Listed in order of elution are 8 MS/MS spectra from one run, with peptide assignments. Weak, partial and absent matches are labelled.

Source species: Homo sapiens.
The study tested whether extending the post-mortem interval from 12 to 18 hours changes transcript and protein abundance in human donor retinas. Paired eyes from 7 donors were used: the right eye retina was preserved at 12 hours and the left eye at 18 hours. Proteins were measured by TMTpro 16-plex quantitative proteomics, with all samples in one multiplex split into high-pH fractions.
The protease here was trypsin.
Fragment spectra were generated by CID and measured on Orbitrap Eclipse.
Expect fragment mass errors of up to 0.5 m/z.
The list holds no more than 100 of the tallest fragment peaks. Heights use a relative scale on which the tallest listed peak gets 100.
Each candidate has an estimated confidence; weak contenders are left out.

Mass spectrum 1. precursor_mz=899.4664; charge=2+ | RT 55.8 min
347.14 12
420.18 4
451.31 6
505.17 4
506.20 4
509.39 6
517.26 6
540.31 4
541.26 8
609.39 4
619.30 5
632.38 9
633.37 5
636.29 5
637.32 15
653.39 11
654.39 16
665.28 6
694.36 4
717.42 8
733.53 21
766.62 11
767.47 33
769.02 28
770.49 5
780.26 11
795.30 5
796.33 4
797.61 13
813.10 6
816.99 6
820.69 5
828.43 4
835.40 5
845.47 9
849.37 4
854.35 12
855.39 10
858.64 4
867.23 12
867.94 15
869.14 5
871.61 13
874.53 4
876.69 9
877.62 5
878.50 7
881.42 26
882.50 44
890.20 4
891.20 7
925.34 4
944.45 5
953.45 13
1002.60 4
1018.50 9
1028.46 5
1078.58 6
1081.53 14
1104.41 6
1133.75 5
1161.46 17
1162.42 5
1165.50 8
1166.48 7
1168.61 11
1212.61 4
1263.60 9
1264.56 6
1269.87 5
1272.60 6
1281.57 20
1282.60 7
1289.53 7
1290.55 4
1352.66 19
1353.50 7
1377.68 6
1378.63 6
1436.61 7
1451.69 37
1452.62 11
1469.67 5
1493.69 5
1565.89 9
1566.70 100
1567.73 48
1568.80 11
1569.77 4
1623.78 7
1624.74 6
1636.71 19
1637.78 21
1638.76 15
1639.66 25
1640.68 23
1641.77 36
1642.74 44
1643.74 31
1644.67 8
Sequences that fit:
#1 [+304.2071]-GFQGC[+57.0215]VQSLAVN[+0.9840]GR (fairly high, 95%)
Mods: a TMTpro tag on the N-terminus, carbamidomethylation on C5 and deamidation on N12 | Chemical formula: C70[13C]7H125N21[15N]2O24S | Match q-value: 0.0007 | Neutral mass: 1796.918 Da
Labelled peaks: 347.14 y_3, 517.26 y_5, 717.42 y_7, 845.47 y_8, 944.45 y_9, 1104.41 y_10, 1161.46 y_11, 1289.53 y_12, 1436.61 y_13, 509.39 b_2, 637.32 b_3, 694.36 b_4, 854.35 b_5, 953.45 b_6, 1081.53 b_7, 1168.61 b_8, 1281.57 b_9, 1352.66 b_10, 1451.69 b_11, 1566.70 b_12, 1623.78 b_13, 828.43 y_8-17, 1272.60 y_12-17, 619.30 b_3-18, 1263.60 b_9-18, 609.39 a_3, 925.34 a_6, 1162.42 y_11 iso1, 1282.60 b_9 iso1, 1290.55 y_12 iso1, 1353.50 b_10 iso1, 1452.62 b_11 iso1, 1567.73 b_12 iso1, 1624.74 b_13 iso1

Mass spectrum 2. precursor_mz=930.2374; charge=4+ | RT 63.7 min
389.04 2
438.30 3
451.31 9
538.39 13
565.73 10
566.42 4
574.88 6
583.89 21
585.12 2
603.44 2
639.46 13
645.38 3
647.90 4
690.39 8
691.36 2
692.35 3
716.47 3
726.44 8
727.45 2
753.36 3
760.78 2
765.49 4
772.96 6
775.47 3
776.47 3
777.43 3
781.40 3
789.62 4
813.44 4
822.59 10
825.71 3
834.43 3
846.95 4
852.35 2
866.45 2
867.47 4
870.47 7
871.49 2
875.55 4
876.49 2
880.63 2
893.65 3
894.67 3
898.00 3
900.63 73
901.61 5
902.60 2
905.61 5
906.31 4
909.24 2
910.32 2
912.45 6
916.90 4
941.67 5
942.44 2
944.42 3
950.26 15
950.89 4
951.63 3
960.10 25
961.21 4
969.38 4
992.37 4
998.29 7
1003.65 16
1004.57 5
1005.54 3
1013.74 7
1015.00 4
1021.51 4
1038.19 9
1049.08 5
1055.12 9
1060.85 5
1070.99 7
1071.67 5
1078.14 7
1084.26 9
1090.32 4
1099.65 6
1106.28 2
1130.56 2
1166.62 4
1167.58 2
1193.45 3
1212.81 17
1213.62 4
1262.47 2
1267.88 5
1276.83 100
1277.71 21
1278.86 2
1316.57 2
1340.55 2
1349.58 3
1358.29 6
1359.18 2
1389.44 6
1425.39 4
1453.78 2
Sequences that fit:
#1 [+304.2071]-IQVMVQPSEDIVRPEN[+0.9840]GPEQPQAGSSTSK[+304.2071] (fairly high, 95%)
Mods: a TMTpro tag on the N-terminus, deamidation on N16 and a TMTpro tag on K29 | Chemical formula: C146[13C]14H263N39[15N]4O55S | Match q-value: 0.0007 | Neutral mass: 3716.920 Da
Labelled peaks: 451.31 y_1, 538.39 y_2, 639.46 y_3, 726.44 y_4, 813.44 y_5, 870.47 y_6, 941.67 y_7, 1166.62 y_9, 583.89 y_9^2+, 846.95 y_14^2+, 960.10 y_16^2+, 1038.19 y_17^2+, 1358.29 y_23^2+, 645.38 b_3, 776.47 b_4, 875.55 b_5, 1003.65 b_6, 822.59 b_12^2+, 900.63 b_13^2+, 1099.65 b_17^2+, 1212.81 b_19^2+, 1276.83 b_20^2+, 727.45 y_4 iso1, 871.49 y_6 iso1, 876.49 b_5 iso1, 1167.58 y_9 iso1

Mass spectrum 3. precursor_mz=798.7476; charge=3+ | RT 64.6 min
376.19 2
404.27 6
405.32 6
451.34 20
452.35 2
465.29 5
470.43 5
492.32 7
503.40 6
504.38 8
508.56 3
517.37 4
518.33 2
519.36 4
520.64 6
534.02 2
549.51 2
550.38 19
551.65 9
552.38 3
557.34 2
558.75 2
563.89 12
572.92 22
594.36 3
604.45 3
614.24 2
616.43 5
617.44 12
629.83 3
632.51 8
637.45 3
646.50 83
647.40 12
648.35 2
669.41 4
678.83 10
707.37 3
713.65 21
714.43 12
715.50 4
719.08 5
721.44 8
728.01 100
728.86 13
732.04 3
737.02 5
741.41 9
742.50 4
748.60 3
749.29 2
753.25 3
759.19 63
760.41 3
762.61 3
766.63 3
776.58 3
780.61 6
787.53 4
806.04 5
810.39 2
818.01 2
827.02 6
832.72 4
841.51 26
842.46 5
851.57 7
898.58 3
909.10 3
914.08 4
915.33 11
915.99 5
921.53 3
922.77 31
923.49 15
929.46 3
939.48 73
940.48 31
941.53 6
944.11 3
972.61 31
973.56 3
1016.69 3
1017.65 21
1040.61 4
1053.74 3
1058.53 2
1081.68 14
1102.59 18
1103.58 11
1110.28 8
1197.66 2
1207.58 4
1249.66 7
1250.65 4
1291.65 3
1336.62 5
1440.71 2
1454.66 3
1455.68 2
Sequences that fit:
#1 [+304.2071]-HVQMESQFYPTPNEIIR as its M+1 isotope (high, 99%)
Mods: a TMTpro tag on the N-terminus | Chemical formula: C101[13C]7H166N26[15N]2O31S | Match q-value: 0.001 | Neutral mass: 2393.221 Da (M+1 peak)
Labelled peaks: 741.41 y_6, 939.48 y_8, 470.43 y_8^2+, 1102.59 y_9, 551.65 y_9^2+, 1249.66 y_10, 669.41 b_3, 929.46 b_5, 572.92 b_7^2+, 1291.65 b_8, 646.50 b_8^2+, 1454.66 b_9, 728.01 b_9^2+, 1110.28 b_16^2+, 563.89 b_7-18^2+, 923.49 b_13-18^2+, 742.50 y_6 iso1, 940.48 y_8 iso1, 1103.58 y_9 iso1, 1250.65 y_10 iso1, 1455.68 b_9 iso1

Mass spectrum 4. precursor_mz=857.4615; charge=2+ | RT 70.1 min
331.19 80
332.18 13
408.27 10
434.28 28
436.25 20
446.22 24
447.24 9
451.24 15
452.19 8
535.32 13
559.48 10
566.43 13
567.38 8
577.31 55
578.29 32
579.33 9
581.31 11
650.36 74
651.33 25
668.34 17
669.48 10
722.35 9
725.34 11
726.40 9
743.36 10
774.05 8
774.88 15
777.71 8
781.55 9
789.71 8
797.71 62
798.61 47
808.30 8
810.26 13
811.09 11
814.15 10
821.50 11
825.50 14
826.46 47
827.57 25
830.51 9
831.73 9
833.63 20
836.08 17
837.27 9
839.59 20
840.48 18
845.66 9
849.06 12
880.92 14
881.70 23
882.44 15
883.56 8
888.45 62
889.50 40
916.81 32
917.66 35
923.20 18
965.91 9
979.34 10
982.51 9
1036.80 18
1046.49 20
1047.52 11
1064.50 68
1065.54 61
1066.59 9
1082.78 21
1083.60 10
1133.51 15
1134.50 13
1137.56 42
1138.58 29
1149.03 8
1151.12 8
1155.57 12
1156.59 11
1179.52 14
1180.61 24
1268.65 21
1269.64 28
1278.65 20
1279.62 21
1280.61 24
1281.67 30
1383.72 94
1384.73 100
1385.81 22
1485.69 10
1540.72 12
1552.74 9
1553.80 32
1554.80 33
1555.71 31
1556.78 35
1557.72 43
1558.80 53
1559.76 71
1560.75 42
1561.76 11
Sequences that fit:
#1 [+304.2071]-EFSGYPGLLN[+0.9840]GVR (high, 99%)
Mods: a TMTpro tag on the N-terminus and deamidation on N10 | Chemical formula: C72[13C]7H121N17[15N]2O23 | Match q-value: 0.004 | Neutral mass: 1712.908 Da
Labelled peaks: 331.19 y_3, 446.22 y_4, 559.48 y_5, 826.46 y_8, 1046.49 y_10, 1133.51 y_11, 1280.61 y_12, 434.28 b_1, 581.31 b_2, 668.34 b_3, 725.34 b_4, 888.45 b_5, 1155.57 b_8, 1268.65 b_9, 1383.72 b_10, 650.36 b_3-18, 1137.56 b_8-18, 447.24 y_4 iso1, 651.33 b_3-18 iso1, 827.57 y_8 iso1, 889.50 b_5 iso1, 1047.52 y_10 iso1, 1134.50 y_11 iso1, 1138.58 b_8-18 iso1, 1156.59 b_8 iso1, 1384.73 b_10 iso1

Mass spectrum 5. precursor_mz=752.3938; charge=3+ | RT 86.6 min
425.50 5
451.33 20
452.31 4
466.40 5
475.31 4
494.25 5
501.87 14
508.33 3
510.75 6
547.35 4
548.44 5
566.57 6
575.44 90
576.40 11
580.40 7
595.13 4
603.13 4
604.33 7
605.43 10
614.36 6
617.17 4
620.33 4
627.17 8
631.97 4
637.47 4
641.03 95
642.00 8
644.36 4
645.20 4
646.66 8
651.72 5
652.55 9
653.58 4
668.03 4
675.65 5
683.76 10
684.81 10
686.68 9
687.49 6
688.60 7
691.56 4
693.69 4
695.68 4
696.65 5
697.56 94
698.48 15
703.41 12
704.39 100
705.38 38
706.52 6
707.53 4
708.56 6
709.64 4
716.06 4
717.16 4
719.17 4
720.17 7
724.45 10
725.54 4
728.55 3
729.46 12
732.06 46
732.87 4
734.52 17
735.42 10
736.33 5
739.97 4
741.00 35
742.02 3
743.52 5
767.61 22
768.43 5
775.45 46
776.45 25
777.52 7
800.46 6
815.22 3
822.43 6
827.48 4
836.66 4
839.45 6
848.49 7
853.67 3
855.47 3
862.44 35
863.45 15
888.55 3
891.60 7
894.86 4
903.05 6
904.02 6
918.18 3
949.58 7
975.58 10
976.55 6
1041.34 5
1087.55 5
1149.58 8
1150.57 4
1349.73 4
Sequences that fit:
#1 [+304.2071]-SR[+0.9840]ADLTAEMISAPLGDFR (medium, 75%)
#2 something unlisted (very low, 25%)
Neutral mass: 2254.160 Da
Labelled peaks: 494.25 y_4, 704.39 y_6, 775.45 y_7, 862.44 y_8, 975.58 y_9, 620.33 b_3, 848.49 b_5, 949.58 b_6, 1149.58 b_8, 575.44 b_8^2+, 641.03 b_9^2+, 697.56 b_10^2+, 741.00 b_11^2+, 732.06 b_11-18^2+, 767.61 b_12-18^2+, 705.38 y_6 iso1, 863.45 y_8 iso1, 976.55 y_9 iso1, 1150.57 b_8 iso1

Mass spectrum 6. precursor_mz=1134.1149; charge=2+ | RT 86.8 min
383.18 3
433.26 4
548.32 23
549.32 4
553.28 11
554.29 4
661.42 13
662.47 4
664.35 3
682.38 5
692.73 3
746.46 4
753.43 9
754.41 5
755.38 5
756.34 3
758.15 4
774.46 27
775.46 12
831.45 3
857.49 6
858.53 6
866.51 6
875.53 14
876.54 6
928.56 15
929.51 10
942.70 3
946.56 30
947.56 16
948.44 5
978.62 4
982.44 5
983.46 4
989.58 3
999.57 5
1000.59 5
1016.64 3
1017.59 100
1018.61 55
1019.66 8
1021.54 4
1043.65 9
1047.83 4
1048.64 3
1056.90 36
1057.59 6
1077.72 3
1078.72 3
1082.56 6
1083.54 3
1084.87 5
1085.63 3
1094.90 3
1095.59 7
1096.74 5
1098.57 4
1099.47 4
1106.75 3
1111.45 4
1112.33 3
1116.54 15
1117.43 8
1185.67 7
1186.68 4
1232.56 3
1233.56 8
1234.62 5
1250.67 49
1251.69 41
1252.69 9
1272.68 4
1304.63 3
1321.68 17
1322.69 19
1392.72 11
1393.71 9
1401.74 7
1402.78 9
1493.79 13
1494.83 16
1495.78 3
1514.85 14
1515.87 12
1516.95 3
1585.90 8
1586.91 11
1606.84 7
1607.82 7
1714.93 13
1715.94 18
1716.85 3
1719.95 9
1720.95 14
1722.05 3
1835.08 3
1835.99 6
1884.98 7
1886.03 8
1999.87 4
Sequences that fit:
#1 [+304.2071]-QDLLTAAPASEIAEGLNLH (high, 99%)
Mods: a TMTpro tag on the N-terminus | Chemical formula: C93[13C]7H164N24[15N]2O33 | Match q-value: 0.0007 | Neutral mass: 2266.215 Da
Labelled peaks: 383.18 y_3, 553.28 y_5, 682.38 y_6, 753.43 y_7, 866.51 y_8, 1082.56 y_10, 1250.67 y_12, 1321.68 y_13, 1392.72 y_14, 1493.79 y_15, 1606.84 y_16, 1719.95 y_17, 1835.08 y_18, 433.26 b_1, 548.32 b_2, 661.42 b_3, 774.46 b_4, 875.53 b_5, 946.56 b_6, 1017.59 b_7, 1185.67 b_9, 1272.68 b_10, 1401.74 b_11, 1514.85 b_12, 1585.90 b_13, 1714.93 b_14, 1884.98 b_16, 664.35 y_6-18, 1232.56 y_12-18, 1233.56 y_12-17, 1304.63 y_13-17, 857.49 b_5-18, 928.56 b_6-18, 999.57 b_7-18, 746.46 a_4, 989.58 a_7, 549.32 b_2 iso1, 554.29 y_5 iso1, 662.47 b_3 iso1, 754.41 y_7 iso1, 775.46 b_4 iso1, 876.54 b_5 iso1, 947.56 b_6 iso1, 1018.61 b_7 iso1, 1083.54 y_10 iso1, 1186.68 b_9 iso1, 1234.62 y_12-17 iso1, 1251.69 y_12 iso1, 1393.71 y_14 iso1, 1515.87 b_12 iso1, 1607.82 y_16 iso1, 1886.03 b_16 iso1

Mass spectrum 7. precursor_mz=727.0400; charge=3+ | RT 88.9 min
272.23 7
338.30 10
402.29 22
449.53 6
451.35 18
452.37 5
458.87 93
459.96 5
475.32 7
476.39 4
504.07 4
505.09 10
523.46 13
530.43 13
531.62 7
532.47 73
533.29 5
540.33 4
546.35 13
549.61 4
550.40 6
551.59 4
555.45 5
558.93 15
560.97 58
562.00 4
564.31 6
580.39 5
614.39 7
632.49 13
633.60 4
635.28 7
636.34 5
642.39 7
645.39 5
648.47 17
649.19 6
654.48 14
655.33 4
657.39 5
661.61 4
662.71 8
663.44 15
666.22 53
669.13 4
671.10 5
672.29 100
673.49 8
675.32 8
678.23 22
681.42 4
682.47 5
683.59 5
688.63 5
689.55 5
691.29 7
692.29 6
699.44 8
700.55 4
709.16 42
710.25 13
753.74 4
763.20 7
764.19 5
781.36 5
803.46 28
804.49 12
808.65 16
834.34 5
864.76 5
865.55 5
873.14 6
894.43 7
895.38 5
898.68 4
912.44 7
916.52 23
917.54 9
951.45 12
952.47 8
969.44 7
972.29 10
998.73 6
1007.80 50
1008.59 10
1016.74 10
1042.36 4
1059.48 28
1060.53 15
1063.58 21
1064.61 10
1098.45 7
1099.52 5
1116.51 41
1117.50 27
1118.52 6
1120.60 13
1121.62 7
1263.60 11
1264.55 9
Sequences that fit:
#1 [+304.2071]-AVAEQLFGPQAQAEN[-17.0265]TAF (very low, 35%)
#2 something unlisted (medium, 65%)
Neutral mass: 2178.098 Da
Labelled peaks: 564.31 y_5, 635.28 y_6, 834.34 y_8, 1059.48 y_10, 1116.51 y_11, 1263.60 y_12, 475.32 b_2, 546.35 b_3, 675.32 b_4, 803.46 b_5, 402.29 b_5^2+, 916.52 b_6, 458.87 b_6^2+, 1063.58 b_7, 532.47 b_7^2+, 1120.60 b_8, 560.97 b_8^2+, 709.16 b_11^2+, 808.65 b_13^2+, 972.29 b_16^2+, 1007.80 b_17^2+, 657.39 b_4-18, 338.30 y_3 or b_4^2+, 804.49 b_5 iso1, 917.54 b_6 iso1, 1060.53 y_10 iso1, 1064.61 b_7 iso1, 1117.50 y_11 iso1, 1121.62 b_8 iso1, 1264.55 y_12 iso1

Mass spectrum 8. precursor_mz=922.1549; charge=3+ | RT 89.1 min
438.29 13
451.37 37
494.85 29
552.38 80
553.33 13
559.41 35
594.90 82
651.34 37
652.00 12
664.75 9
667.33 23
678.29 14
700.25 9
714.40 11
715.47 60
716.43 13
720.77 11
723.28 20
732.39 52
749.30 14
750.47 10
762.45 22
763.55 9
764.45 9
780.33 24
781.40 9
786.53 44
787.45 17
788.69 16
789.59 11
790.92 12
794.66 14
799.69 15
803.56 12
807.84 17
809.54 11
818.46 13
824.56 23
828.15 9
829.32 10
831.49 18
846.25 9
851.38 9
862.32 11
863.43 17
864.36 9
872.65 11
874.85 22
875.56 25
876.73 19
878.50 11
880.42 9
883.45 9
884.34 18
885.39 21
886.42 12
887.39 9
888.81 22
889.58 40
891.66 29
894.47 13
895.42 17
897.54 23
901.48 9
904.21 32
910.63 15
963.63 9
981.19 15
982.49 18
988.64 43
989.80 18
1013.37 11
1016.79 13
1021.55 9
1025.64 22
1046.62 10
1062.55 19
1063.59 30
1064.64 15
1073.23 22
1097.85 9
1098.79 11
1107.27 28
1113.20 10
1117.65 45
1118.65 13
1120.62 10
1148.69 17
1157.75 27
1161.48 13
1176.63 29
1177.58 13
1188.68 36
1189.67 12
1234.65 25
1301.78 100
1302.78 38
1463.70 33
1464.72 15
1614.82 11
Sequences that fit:
#1 [+304.2071]-VTEQLIEAINN[+0.9840]GDFEAYTK[+304.2071] (fairly high, 85%)
#2 [+304.2071]-VTEQLIEAIN[+0.9840]NGDFEAYTK[+304.2071] (very low, 15%)
The site of the modification is ambiguous.
Mods: a TMTpro tag on the N-terminus, deamidation on N11 and a TMTpro tag on K19 | Chemical formula: C111[13C]14H196N24[15N]4O41 | Neutral mass: 2763.443 Da
Labelled peaks, assuming the first: 451.37 y_1, 552.38 y_2, 715.47 y_3, 786.53 y_4, 1062.55 y_6, 1177.58 y_7, 1234.65 y_8, 1463.70 y_10, 732.39 y_10^2+, 824.56 y_12^2+, 762.45 b_4, 875.56 b_5, 988.64 b_6, 1117.65 b_7, 559.41 b_7^2+, 1188.68 b_8, 594.90 b_8^2+, 1301.78 b_9, 651.34 b_9^2+, 794.66 b_12^2+, 1025.64 b_16^2+, 1107.27 b_17^2+, 1157.75 b_18^2+, 897.54 y_5-18, 981.19 b_15-18^2+, 1148.69 b_18-18^2+, 553.33 y_2 iso1, 716.43 y_3 iso1, 763.55 b_4 iso1, 787.45 y_4 iso1, 989.80 b_6 iso1, 1118.65 b_7 iso1, 1189.67 b_8 iso1, 1302.78 b_9 iso1, 1464.72 y_10 iso1